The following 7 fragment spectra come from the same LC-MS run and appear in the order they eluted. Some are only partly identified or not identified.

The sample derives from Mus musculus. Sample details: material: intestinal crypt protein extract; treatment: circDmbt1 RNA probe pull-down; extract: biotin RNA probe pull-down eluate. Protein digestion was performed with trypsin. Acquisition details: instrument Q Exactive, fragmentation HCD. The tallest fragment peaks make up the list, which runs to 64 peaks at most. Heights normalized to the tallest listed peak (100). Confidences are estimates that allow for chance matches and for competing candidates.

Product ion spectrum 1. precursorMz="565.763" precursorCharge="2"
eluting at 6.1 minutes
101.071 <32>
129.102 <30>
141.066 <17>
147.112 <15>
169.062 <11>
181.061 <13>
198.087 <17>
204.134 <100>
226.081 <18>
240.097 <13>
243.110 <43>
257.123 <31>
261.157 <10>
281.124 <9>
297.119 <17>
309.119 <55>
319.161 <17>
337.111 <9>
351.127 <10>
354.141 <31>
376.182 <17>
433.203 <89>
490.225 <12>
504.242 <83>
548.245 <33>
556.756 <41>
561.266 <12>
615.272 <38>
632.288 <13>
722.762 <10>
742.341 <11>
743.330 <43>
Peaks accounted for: nothing assigned
Best hit: unassigned

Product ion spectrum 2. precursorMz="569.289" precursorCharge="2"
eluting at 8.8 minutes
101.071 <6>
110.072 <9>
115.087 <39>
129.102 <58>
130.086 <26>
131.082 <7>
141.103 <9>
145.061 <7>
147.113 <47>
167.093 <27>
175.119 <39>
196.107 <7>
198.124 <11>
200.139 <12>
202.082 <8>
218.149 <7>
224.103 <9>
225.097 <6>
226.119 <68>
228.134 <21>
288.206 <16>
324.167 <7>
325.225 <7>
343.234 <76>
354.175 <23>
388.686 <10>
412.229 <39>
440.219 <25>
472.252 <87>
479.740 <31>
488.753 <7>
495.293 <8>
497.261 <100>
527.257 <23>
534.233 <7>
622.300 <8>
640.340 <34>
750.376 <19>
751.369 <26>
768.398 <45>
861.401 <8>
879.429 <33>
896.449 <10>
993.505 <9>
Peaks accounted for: 147.113 (y1+ +K) | 218.149 (y2+ +A) | 412.229 (y3+ +H(cam)) | 527.257 (y4+ +D) | 640.340 (y5+ +I) | 768.398 (y6+ +Q) | 896.449 (y7+ +Q) | 993.505 (y8+ +P) | 497.261 (y8++) | 145.061 (b2+ +GS) | 129.102 (y1-H2O+) | 130.086 (y1-NH3+) | 200.139 (y2-H2O+) | 750.376 (y6-H2O+) | 751.369 (y6-NH3+) | 879.429 (y7-NH3+) | 440.219 (y7-NH3++) | 488.753 (y8-NH3++) | 224.103 (b3-H2O+) | 198.124 (int. PQ-CO) | 226.119 (int. PQ) | 354.175 (int. PQQ) | 101.071 (imm. Q) | 110.072 (imm. H)
Best hit: GSPQQIDH(cam)AK, probability 40%

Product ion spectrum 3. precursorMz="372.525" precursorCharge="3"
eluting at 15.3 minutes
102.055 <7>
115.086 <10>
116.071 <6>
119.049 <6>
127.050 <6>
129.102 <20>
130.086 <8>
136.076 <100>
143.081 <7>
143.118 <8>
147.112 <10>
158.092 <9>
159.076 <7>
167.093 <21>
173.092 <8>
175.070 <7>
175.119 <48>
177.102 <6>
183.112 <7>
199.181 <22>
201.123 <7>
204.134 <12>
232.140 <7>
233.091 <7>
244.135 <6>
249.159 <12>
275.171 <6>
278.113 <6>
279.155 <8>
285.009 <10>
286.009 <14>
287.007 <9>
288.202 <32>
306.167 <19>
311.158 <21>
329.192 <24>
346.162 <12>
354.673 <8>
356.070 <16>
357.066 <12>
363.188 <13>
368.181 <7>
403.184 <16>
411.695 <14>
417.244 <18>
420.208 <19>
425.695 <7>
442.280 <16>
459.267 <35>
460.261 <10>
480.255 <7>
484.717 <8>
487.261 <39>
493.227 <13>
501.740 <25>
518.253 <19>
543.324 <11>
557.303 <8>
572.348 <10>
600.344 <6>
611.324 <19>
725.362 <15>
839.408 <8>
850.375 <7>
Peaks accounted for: 175.119 (y1+ +R) | 288.202 (y2+ +I) | 417.244 (y3+ +E) | 611.324 (y4+ +H(cam)) | 306.167 (y4++) | 725.362 (y5+ +N) | 363.188 (y5++) | 839.408 (y6+ +N) | 420.208 (y6++) | 501.740 (y7++ +Y) | 158.092 (y1-NH3+) | 354.673 (y5-NH3++) | 411.695 (y6-NH3++) | 493.227 (y7-NH3++) | 249.159 (a2+) | 278.113 (int. YN) | 102.055 (imm. E) | 136.076 (imm. Y)
Best hit: LYNNH(cam)EIR, probability 75%

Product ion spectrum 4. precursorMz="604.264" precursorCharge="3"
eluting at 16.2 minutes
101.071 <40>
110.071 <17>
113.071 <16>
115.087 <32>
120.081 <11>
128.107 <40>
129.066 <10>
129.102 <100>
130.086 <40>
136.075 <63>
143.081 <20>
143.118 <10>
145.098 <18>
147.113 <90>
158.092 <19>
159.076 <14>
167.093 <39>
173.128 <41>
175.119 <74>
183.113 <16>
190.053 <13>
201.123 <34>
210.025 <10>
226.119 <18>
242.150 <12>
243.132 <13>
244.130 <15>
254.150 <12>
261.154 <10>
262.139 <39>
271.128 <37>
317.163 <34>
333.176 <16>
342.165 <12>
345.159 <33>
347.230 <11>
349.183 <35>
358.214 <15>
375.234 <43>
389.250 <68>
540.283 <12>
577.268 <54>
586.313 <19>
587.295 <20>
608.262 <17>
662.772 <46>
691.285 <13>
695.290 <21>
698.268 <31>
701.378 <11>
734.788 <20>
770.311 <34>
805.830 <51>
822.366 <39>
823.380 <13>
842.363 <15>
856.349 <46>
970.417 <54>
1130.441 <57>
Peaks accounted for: 175.119 (y1+ +R) | 349.183 (y3+ +SS) | 608.262 (y6+ +GSD) | 695.290 (y7+ +S) | 842.363 (y8+ +F) | 970.417 (y10+ +GA) | 1130.441 (y11+ +C(cam)) | 662.772 (y12++ +H(cam)) | 691.285 (y13++ +G) | 734.788 (y14++ +S) | 770.311 (y15++ +A) | 805.830 (y16++ +A) | 856.349 (y17++ +T) | 201.123 (b2+ +VT) | 158.092 (y1-NH3+) | 183.113 (b2-H2O+) | 254.150 (b3-H2O+) | 173.128 (a2+) | 226.119 (int. TAA-H2O) | 244.130 (int. TAA) | 110.071 (imm. H) | 120.081 (imm. F)
Best hit: VTAASGH(cam)C(cam)GAFSGSDSSR, probability 90%
Monoisotopic mass: 1809.7700 Da | Residues the ladder does not order: G9-A10, G13-D15

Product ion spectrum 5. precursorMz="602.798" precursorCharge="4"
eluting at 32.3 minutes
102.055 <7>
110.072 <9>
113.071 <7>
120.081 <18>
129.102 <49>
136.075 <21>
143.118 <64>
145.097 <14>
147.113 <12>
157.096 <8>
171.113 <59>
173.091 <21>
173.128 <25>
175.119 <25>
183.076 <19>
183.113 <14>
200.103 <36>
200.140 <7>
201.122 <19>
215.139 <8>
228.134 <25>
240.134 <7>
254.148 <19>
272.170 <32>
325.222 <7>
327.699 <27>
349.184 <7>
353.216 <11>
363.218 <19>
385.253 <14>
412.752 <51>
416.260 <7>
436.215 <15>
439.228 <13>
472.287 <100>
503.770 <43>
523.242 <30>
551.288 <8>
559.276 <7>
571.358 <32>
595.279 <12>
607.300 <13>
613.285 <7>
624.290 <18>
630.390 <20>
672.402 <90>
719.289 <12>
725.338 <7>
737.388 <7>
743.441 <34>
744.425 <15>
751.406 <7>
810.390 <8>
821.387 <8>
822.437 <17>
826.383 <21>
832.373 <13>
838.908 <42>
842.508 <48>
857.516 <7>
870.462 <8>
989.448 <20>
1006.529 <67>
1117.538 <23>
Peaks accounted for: 175.119 (y1+ +R) | 349.184 (y3+ +SS) | 436.215 (y4+ +S) | 523.242 (y5+ +S) | 624.290 (y6+ +T) | 725.338 (y7+ +T) | 826.383 (y8+ +T) | 989.448 (y9+ +Y) | 1117.538 (y10+ +K) | 559.276 (y10++) | 810.390 (y16++) | 838.908 (y17++ +G) | 173.091 (b2+ +AT) | 607.300 (y11-NH3++) | 439.228 (b6-H2O+) | 613.285 (b8-H2O+) | 145.097 (a2+) | 228.134 (int. GGL) | 136.075 (imm. Y)
Best hit: ATGGGLSSVGGGSSTIKYTTTSSSSR selected as M+2, probability 90%
Monoisotopic mass: 2405.1670 Da | Residues the ladder does not order: A1-T2, G3-V9, G11-I16

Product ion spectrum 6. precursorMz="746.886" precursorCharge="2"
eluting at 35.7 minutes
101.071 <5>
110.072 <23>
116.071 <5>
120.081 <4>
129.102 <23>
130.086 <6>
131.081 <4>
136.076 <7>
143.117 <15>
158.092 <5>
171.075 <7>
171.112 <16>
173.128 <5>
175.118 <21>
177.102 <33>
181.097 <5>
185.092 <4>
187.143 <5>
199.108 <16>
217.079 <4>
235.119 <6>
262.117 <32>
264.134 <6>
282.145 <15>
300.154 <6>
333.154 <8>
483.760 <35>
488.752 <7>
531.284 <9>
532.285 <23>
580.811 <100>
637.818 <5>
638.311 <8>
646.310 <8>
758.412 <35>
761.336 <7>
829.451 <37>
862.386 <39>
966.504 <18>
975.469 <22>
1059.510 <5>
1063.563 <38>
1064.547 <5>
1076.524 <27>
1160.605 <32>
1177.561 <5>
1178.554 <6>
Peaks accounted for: 175.118 (y1+ +R) | 758.412 (y8+) | 829.451 (y9+ +A) | 966.504 (y10+ +H) | 483.760 (y10++) | 1063.563 (y11+ +P) | 532.285 (y11++) | 1160.605 (y12+ +P) | 580.811 (y12++) | 262.117 (b2+ +(cam)-FG) | 333.154 (b3+ +A) | 1076.524 (b12+) | 158.092 (y1-NH3+) | 646.310 (b6-H2O+) | 177.102 (a1+) | 143.117 (int. GI-CO) | 171.112 (int. GI) | 235.119 (int. PH) | 282.145 (int. GLE-H2O) | 300.154 (int. GLE) | 110.072 (imm. H) | 120.081 (imm. F)
Best hit: (cam)-FGAPPHAGGGIGLER, probability 65%

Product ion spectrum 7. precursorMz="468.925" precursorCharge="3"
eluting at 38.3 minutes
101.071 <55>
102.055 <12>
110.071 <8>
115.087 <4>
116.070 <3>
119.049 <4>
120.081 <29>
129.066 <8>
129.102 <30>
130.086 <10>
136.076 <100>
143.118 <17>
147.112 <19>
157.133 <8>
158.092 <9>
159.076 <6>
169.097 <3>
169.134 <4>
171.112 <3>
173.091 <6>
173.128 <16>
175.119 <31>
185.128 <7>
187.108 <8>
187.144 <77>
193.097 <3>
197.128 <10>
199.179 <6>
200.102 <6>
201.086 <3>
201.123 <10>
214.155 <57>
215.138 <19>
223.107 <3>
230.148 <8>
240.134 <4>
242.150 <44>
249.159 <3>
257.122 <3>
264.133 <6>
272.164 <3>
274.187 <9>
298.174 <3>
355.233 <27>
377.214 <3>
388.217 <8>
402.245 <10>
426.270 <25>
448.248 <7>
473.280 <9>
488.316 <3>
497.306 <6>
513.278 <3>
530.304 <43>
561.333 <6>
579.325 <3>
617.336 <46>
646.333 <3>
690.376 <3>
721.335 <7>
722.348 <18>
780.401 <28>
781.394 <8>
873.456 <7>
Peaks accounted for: 175.119 (y1+ +R) | 274.187 (y2+ +V) | 402.245 (y3+ +Q) | 473.280 (y4+ +A) | 530.304 (y5+ +G) | 617.336 (y6+ +S) | 780.401 (y7+ +Y) | 129.066 (b1+ +(cam)-A) | 242.150 (b2+ +L) | 355.233 (b3+ +I) | 426.270 (b4+ +A) | 497.306 (b5+ +A) | 158.092 (y1-NH3+) | 513.278 (y5-NH3+) | 101.071 (a1+) | 214.155 (a2+) | 157.133 (int. IA-CO) | 185.128 (int. IA) | 200.102 (int. AQ) | 257.122 (int. GAQ) | 136.076 (imm. Y)
Best hit: (cam)-ALIAAQYSGAQVR, probability 90%
Monoisotopic mass: 1403.7521 Da | Residues the ladder does not order: none